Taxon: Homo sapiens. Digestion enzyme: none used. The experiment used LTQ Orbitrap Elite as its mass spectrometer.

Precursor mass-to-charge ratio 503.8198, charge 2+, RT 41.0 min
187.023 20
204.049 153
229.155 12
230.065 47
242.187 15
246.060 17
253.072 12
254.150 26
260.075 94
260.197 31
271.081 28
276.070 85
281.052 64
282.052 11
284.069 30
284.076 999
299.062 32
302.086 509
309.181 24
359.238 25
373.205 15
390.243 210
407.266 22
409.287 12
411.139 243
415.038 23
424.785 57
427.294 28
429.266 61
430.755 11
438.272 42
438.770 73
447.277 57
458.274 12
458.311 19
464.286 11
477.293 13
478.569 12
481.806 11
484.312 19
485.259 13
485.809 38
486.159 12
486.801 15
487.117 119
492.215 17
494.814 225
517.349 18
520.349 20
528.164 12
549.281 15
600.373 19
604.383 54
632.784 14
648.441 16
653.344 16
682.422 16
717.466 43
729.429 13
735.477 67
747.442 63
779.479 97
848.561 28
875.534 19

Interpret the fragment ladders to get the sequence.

Converting the precursor at m/z 503.8198 (2+) to neutral mass gives 1005.625 Da.

Start at 19.018 (water plus a proton) and follow the y series from the C-terminus:
y2 260.197: +241.179 = maybe K + L/I; order not shown
y3 407.266: +147.069 = F
y4 520.349: +113.083 = L/I
y5 648.441: +128.092 = K
y6 735.477: +87.036 = S
y7 848.561: +113.084 = L/I
Remaining mass between the last y ion and MH+: 158.07 = maybe A + S, or G + T; order not shown

b series, reading in from the N-terminus, initial value a proton (1.007):
b? 600.373: +599.366 = a stretch of undetermined residues
b? 747.442: +147.069 = F
b? 875.534: +128.092 = K
Last b ion to MH+ minus water: 113.09 = L/I

Together the steps give <gap 158.07>LSKLFKL, with each open stretch written as its mass. L is written for L/I.

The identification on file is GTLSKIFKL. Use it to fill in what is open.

Gap 158.07 -> GT (158.069)
Total: 1005.622 Da calculated, 1005.625 Da from the precursor.

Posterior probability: 99%
Assignments: y2-18 242.187, b3-18 254.150, y2 260.197, y6-18^2 359.238, y3-17 390.243, y3 407.266, y7^2 424.785, b8-18^2 429.266, b8^2 438.272, p-18^2 494.814, KIFK internal 517.349, y4 520.349, b6 600.373, y5 648.441, y6-18 717.466, b7-18 729.429, y6 735.477, b7 747.442, y7 848.561, b8 875.534